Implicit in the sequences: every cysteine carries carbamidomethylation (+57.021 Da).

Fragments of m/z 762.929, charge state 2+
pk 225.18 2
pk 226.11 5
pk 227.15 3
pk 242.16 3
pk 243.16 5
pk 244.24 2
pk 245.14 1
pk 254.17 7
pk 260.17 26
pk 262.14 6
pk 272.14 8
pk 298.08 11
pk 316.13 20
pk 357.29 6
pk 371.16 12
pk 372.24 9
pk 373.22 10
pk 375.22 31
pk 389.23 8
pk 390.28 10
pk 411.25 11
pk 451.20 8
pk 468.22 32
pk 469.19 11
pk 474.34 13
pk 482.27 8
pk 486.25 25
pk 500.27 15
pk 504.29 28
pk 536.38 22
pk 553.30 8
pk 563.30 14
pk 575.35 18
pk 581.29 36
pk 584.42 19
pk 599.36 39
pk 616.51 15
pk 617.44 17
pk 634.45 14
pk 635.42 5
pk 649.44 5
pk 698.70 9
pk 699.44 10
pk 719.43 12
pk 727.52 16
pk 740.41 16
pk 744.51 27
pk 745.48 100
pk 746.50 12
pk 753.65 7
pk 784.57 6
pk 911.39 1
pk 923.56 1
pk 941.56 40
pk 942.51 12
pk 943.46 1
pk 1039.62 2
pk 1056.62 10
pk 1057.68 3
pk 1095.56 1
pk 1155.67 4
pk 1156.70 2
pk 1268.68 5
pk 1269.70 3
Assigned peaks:
262.14 → y2
373.22 → y9++
584.42 → b5
599.36 → y7-H2O
617.44 → y7
727.52 → y9-H2O
745.48 → y9
746.50 → y9 M+1
923.56 → y11-H2O
941.56 → y11
942.51 → y11 M+1
1056.62 → y12
1057.68 → y12 M+1
1155.67 → y13
1156.70 → y13 M+1
1268.68 → y14
1269.70 → y14 M+1
Leading candidate: KKLVDPVAGSGGPGSR
Conf.: 99%
Could also be: none close
PTMs: none | Backbone bonds with an ion: 7 of 15 | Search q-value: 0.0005 | Protein match: CD2 antigen cytoplasmic tail-binding protein 2 (CD2BP2, O95400) | Protein positions: 25-40 | Species: Homo sapiens | Order not shown by the fragments: P6-V7, A8-G9, S10-G14, S15-R16

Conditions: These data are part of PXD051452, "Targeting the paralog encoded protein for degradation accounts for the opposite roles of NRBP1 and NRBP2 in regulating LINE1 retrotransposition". The sample derives from Homo sapiens. Sample conditions: strain: MCF-7; material: cells; extract: immunoprecipitate, in-gel trypsin digest. The enzyme used for digestion was trypsin. Low-resolution MS/MS; allow 0.5 m/z on fragment masses.